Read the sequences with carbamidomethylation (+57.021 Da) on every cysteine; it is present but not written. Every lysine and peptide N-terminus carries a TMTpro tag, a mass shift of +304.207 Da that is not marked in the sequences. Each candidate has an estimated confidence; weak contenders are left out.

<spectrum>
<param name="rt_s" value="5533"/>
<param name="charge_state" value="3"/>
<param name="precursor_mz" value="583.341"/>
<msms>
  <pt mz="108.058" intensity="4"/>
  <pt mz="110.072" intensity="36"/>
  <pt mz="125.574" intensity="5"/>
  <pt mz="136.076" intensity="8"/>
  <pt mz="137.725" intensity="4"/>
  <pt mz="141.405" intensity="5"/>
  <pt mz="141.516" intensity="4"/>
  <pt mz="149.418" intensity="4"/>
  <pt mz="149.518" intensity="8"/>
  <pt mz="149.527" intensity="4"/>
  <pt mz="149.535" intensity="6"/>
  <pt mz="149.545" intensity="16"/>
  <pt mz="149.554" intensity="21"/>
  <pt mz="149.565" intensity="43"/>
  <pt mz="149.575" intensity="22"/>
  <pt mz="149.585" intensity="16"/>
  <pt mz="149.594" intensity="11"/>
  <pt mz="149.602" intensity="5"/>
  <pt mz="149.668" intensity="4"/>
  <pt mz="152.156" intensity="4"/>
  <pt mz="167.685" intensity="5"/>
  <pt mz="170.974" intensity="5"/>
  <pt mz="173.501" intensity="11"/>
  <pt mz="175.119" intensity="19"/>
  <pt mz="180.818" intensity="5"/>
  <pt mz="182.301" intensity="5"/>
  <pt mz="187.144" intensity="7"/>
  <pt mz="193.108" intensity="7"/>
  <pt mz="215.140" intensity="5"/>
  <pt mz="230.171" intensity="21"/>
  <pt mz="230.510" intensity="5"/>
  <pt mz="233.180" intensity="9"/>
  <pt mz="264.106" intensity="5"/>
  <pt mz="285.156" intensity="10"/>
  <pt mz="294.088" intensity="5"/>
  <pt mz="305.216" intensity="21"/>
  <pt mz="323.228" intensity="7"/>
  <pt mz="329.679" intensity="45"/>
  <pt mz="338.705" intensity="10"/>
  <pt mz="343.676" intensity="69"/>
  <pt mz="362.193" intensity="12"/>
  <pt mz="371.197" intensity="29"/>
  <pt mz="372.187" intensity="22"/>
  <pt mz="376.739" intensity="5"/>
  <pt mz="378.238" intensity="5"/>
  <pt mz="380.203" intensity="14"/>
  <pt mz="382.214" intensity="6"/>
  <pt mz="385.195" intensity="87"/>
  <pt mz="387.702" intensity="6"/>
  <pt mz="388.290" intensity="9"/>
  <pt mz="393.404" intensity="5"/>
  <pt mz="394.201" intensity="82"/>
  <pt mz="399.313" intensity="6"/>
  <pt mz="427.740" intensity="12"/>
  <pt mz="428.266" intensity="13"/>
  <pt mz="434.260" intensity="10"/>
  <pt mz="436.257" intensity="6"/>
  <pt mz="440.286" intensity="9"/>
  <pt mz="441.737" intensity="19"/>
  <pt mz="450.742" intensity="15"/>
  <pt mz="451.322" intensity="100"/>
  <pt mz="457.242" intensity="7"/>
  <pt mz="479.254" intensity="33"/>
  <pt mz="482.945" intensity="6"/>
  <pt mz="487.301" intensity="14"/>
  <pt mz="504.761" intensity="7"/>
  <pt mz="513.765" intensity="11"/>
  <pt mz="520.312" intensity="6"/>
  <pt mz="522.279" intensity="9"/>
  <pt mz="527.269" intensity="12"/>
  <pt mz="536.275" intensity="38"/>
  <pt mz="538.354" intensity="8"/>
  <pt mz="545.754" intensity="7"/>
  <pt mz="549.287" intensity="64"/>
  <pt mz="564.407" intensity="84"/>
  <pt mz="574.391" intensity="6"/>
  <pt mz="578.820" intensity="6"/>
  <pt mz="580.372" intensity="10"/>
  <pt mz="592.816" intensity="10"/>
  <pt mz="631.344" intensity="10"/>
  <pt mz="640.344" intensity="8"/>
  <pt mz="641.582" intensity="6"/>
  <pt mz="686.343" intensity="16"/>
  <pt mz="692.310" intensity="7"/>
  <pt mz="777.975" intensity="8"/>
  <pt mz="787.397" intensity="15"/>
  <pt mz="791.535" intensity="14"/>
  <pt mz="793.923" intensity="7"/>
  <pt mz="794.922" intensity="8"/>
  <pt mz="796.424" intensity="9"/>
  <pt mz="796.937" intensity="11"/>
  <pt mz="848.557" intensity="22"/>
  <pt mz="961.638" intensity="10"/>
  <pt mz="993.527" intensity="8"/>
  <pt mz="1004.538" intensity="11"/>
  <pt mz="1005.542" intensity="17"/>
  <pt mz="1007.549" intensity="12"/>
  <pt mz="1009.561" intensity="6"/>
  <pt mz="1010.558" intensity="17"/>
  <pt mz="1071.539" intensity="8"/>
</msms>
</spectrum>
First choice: EDHTLGNIIK
Confidence: highly likely
Alternatives: none found
Elemental formula: C65[13C]14H132N16[15N]4O23
Calculated mass: 1747.0125 Da
Explained intensity: 51%
Protein: DNA-directed RNA polymerase II subunit RPB11 (Polr2j, O08740)
Location: 38-47
Observed mass: 1747.001 Da
Order not shown by the fragments: none
Explained peaks: 451.322 -> y1, 385.195 -> b4-H2O++, 564.407 -> y2, 394.201 -> b4++, 343.676 -> b3++, 549.287 -> b2, 536.275 -> b7++, 110.072 -> immonium H, 479.254 -> b6++, 848.557 -> y5, 305.216 -> cleaved tag, 441.737 -> b5-H2O++, 686.343 -> b3, 450.742 -> b5++, 787.397 -> b4, 791.535 -> y4, 527.269 -> b7-H2O++, 434.260 -> b1, 592.816 -> b8++, 961.638 -> y6, 285.156 -> internal LGN, 1071.539 -> b7, 187.144 -> internal TL-CO, 215.140 -> internal TL

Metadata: organism=Mus musculus. The digesting enzyme was trypsin. Run on Orbitrap Fusion, fragmented with HCD.